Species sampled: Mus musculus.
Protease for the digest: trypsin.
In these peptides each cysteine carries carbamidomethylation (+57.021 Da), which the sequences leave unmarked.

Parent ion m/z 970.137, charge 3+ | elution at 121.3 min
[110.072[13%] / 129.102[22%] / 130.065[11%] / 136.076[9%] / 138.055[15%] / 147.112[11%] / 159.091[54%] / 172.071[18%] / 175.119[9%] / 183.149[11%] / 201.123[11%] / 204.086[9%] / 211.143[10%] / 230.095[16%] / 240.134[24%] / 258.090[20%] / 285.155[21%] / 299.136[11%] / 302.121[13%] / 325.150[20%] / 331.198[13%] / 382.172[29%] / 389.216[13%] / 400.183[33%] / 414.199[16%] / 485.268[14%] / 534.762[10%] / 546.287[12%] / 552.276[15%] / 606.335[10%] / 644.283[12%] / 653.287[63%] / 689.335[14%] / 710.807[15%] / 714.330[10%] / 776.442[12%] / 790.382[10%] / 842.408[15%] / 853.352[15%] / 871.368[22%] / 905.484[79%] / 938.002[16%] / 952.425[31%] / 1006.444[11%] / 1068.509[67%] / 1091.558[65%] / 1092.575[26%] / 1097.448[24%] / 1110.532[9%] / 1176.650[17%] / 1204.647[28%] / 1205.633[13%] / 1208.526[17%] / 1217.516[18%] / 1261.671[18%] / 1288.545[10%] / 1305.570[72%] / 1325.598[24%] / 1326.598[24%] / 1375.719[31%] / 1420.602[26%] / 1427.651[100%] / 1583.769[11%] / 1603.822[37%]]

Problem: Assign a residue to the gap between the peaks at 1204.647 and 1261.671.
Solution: A residue mass of 57.021, that of glycine (G), matches the observed gap of 57.024.

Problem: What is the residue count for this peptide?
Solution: The peptide has 25 residues.

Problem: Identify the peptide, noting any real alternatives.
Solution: (pyro)-QRPIQGLEWIGNIDPSDSETHYNQK
Match confidence: 0.99
Lower-ranked matches: none in contention

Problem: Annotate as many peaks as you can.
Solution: H immonium at 110.07, y1-18 at 129.10, Y immonium at 136.08, y1 at 147.11, W immonium at 159.09, int GN at 172.07, int PI-28 at 183.15, int PI at 211.14, int IGN at 285.16, y3 at 389.22, int GNID at 400.18, b9(2+) at 546.29, y4 at 552.28, b5 at 606.34, y11-18(2+) at 644.28, y11(2+) at 653.29, y5 at 689.34, y12(2+) at 710.81, b7 at 776.44, y6 at 790.38, b8 at 905.48, y8 at 1006.44, b9 at 1091.56, b20(2+) at 1110.53, a10 at 1176.65, b10 at 1204.65, y10 at 1208.53, b11 at 1261.67, y11-17 at 1288.55, y11 at 1305.57, b12 at 1375.72, y12 at 1420.60, b14 at 1603.82

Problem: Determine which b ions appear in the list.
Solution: b5, b7, b8, b9, b10, b11, b12, b14 and b20.

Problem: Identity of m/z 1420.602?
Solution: m/z 1420.602 is due to y12, that is, the last 12 residues (DPSDSETHYNQK), charge 1+.

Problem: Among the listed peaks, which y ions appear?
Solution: y1, y3, y4, y5, y6, y8, y10, y11 and y12.

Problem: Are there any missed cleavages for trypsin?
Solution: Missed sites: 0.